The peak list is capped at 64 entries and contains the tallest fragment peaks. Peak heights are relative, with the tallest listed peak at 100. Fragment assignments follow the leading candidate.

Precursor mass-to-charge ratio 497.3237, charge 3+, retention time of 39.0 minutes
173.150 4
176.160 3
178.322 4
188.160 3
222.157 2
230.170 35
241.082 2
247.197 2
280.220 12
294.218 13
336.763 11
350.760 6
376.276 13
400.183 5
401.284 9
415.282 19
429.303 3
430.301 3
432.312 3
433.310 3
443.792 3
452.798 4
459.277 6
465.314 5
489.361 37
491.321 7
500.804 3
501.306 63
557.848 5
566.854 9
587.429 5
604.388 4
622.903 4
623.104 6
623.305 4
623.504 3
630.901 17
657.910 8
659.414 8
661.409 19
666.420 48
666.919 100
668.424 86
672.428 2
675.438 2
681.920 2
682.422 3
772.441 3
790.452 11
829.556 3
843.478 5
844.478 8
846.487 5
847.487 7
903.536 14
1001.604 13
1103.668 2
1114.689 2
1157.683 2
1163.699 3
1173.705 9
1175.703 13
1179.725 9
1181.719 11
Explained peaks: 376.276 y1 | 489.361 y2 | 604.388 y3 | 661.409 y4 | 790.452 y5 | 903.536 y6 | 587.429 b1 | 294.218 b1++ | 350.760 b2++ | 829.556 b3 | 415.282 b3++ | 443.792 b4++ | 1001.604 b5 | 501.306 b5++ | 1114.689 b6 | 557.848 b6++ | 772.441 y5-H2O | 491.321 precursor-H2O+++ | 230.170 cleaved tag
Best hit: (tmt)-K(tmt)LEGDLK(tmt)
Reliability: weak
Not ruled out: (tmt)-K(tmt)LEGDIK(tmt) - weak
These differ only by I and L, which have the same mass.
Neutral mass: 1488.949 Da

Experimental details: The biological material was derived from Mus musculus. Experimental condition: strain: C57BL/6J; material: quadriceps muscle; extract: TiO2 phosphopeptide enrichment (acetyl-lysine flow-through); sex: male; mixed groups: young, aged, aged + Corylin, pooled reference. The peptides result from digestion with trypsin. Spectra from Orbitrap Fusion Lumos.